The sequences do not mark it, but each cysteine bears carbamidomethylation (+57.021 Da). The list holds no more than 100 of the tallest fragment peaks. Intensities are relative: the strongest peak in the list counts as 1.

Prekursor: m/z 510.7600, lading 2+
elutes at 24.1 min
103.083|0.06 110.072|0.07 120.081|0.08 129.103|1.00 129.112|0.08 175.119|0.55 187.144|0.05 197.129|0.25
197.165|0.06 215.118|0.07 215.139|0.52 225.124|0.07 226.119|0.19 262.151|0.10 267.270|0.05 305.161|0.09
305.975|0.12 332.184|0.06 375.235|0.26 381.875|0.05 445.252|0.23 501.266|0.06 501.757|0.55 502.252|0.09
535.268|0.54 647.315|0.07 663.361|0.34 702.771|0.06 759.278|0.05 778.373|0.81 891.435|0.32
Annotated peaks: {"129.112": "imm(R)", "175.119": "y1", "215.139": "a2", "225.124": "b2-H2O", "262.151": "y2", "332.184": "y5++", "375.235": "y3", "501.757": "parent-H2O++", "502.252": "parent-NH3++", "535.268": "y4", "663.361": "y5"}
Putative peptide: EIDKCLSR (99%)
Chemical formula: C41H73N13O15S; Calculated mass: 1019.5070 Da; Mass error: -1.5 ppm; Bond coverage: 5 of 7; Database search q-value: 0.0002; Protein match: Guanine nucleotide-binding protein subunit alpha-13 (GNA13, Q14344); Position in protein: 33-40; Neutral mass: 1019.505 Da; Order not fixed by the main ion series: E1-D3

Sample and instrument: Species of origin: Homo sapiens. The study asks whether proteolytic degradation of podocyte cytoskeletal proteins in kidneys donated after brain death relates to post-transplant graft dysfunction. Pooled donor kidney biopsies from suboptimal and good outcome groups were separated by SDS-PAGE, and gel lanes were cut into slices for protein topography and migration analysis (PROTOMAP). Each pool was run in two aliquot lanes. Sample conditions: run type: fraction series; material: kidney cortex biopsy, pooled; fraction: gel slice 15. Enzyme used for proteolysis: trypsin. Data were collected on Q Exactive HF.